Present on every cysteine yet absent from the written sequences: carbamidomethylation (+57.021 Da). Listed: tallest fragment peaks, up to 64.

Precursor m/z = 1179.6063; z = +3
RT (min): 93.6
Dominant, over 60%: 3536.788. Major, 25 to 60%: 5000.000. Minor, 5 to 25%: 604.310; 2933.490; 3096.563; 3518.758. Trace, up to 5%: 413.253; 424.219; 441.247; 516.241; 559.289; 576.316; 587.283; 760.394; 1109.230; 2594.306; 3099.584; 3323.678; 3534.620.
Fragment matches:
* 516.24 = y4
* 2594.31 = y23
* 3536.79 = p
Best match: GGINIYPVEIENTLIEHPSVAEAQVFSIPDER
ID confidence: 60%
Competing matches: none found

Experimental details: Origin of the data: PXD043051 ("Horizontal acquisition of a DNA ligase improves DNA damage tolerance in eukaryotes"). The sample was prepared from Adineta vaga. Sample conditions: material: whole animal soluble protein extract. Digestion was done with trypsin. Acquisition was done on timsTOF Pro.